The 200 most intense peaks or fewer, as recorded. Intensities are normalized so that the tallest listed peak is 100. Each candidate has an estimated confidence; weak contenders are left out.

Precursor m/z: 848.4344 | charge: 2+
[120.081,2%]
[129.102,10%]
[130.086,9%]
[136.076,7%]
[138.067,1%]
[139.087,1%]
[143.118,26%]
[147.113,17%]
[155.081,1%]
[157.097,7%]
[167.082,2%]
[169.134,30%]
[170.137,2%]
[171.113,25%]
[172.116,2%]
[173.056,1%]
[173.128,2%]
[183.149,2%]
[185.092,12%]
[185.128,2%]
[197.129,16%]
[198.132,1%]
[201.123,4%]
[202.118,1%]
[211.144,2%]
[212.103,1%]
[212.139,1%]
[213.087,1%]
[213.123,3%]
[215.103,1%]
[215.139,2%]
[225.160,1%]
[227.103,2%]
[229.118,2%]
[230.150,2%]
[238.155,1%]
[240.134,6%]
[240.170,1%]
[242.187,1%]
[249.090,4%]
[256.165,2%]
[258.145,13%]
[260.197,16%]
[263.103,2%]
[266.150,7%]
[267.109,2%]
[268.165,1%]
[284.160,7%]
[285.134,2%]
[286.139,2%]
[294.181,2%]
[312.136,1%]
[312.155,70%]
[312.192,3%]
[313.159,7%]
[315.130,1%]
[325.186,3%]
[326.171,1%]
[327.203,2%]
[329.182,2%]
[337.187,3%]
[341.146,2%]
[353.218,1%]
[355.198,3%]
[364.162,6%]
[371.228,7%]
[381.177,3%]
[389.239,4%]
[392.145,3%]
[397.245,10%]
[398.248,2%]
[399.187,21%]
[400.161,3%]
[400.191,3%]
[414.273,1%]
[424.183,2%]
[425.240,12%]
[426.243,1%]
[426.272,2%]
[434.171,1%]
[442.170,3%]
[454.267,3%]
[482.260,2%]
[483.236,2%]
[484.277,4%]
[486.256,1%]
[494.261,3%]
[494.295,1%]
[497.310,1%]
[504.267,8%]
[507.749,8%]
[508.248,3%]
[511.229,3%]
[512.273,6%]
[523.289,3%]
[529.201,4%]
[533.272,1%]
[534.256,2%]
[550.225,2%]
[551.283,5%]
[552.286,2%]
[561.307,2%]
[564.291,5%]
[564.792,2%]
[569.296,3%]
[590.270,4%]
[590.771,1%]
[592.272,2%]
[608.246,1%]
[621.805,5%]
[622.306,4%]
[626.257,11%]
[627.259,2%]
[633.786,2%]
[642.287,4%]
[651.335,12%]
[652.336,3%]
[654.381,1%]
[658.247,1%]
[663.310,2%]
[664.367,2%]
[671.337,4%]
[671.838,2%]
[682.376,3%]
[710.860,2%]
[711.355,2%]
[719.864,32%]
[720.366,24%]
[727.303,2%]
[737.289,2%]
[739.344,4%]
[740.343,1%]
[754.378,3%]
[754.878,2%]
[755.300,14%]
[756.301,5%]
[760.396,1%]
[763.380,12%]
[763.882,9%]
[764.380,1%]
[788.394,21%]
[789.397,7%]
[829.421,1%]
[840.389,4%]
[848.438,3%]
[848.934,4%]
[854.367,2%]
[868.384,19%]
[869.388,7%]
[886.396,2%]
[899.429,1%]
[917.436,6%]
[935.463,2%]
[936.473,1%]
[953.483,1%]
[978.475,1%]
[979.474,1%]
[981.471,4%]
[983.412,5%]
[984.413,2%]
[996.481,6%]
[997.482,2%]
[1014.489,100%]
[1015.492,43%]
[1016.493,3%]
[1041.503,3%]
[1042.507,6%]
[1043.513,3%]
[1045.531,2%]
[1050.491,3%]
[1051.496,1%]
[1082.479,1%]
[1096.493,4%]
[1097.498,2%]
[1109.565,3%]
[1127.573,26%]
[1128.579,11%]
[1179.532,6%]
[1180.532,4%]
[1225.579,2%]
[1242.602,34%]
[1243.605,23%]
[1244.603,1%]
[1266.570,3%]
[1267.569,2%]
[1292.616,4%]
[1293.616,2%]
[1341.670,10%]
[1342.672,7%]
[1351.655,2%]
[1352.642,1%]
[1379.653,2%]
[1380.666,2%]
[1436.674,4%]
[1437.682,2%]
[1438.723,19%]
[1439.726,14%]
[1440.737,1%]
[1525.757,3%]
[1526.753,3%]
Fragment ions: 147.113 y1; 260.197 y2; 389.239 y3; 504.267 y4; 651.335 y5; 788.394 y6; 917.436 y7; 1014.489 y8; 507.749 y8^2+; 1127.573 y9; 564.291 y9^2+; 1242.602 y10; 621.805 y10^2+; 1341.670 y11; 671.337 y11^2+; 1438.723 y12; 719.864 y12^2+; 1525.757 y13; 763.380 y13^2+; 171.113 b2; 258.145 b3; 355.198 b4; 454.267 b5; 569.296 b6; 682.376 b7; 1045.531 b10; 1436.674 b13; 129.102 y1-H2O; 130.086 y1-NH3; 242.187 y2-H2O; 371.228 y3-H2O; 486.256 y4-H2O; 899.429 y7-H2O; 996.481 y8-H2O; 1109.565 y9-H2O; 1225.579 y10-NH3; 710.860 y12-H2O^2+; 754.378 y13-H2O^2+; 240.134 b3-H2O; 337.187 b4-H2O; 551.283 b6-H2O; 664.367 b7-H2O; 143.118 a2; 230.150 a3; 327.203 a4; 426.272 a5; 654.381 a7; 848.438 precursor^2+; 157.097 internal-SP-CO; 167.082 internal-SP-H2O; 169.134 internal-PV-CO; 173.128 internal-LS-CO; 183.149 internal-LP-CO; 185.092 internal-SP; 197.129 internal-PV; 201.123 internal-LS; 211.144 internal-LP; 215.103 internal-VD; 227.103 internal-PE; 229.118 internal-DL; 263.103 internal-FD; 266.150 internal-SPV-H2O; 267.109 internal-EH; 284.160 internal-SPV; 285.134 internal-HF; 312.155 internal-PVD; 326.171 internal-DLP; 364.162 internal-PEH; 392.145 internal-FDE; 397.245 internal-LSPV; 399.187 internal-SPVD; 400.161 internal-HFD; 425.240 internal-PVDL; 511.229 internal-PEHF; 529.201 internal-EHFD; 626.257 internal-PEHFD; 755.300 internal-PEHFDE; 120.081 imm. F; 170.137 internal-PV-CO M+1; 172.116 b2 M+1; 198.132 internal-PV M+1; 313.159 internal-PVD M+1; 398.248 internal-LSPV M+1; 400.191 internal-SPVD M+1; 426.243 internal-PVDL M+1; 508.248 y8^2+ M+1; 552.286 b6-H2O M+1; 564.792 y9^2+ M+1; 622.306 y10^2+ M+1; 627.259 internal-PEHFD M+1; 652.336 y5 M+1; 671.838 y11^2+ M+1; 711.355 y12-H2O^2+ M+1; 720.366 y12^2+ M+1; 754.878 y13-H2O^2+ M+1; 756.301 internal-PEHFDE M+1; 763.882 y13^2+ M+1; 764.380 y13^2+ M+2; 789.397 y6 M+1; 848.934 precursor^2+ M+1; 997.482 y8-H2O M+1; 1015.492 y8 M+1; 1016.493 y8 M+2; 1128.579 y9 M+1; 1243.605 y10 M+1; 1244.603 y10 M+2; 1342.672 y11 M+1; 1437.682 b13 M+1; 1439.726 y12 M+1; 1440.737 y12 M+2; 1526.753 y13 M+1
Sequences that fit:
1) GLSPVDLPEHFDEIK [0.99]
Chemical formula: C77H118N18O25; Precursor error: +1.6 ppm; Bonds covered: 13 of 14; Source protein: Large ribosomal subunit protein uL18 (rpl18, O26130); Organism: Methanothermobacter thermautotrophicus; Order not shown by the fragments: G1-L2

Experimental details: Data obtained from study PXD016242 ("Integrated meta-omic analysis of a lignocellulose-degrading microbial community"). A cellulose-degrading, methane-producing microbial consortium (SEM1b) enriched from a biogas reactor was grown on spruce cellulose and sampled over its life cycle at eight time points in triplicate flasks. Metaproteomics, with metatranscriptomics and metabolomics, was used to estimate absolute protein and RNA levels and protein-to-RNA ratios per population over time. Experimental condition: organism: SEM1b microbial consortium (Ruminiclostridium thermocellum, Coprothermobacter proteolyticus, Methanothermobacter thermautotrophicus and others); material: cells from culture; medium: spruce cellulose medium; time: 13 h. Protein digestion was performed with trypsin. The spectra come from Q Exactive, and fragmentation was by HCD.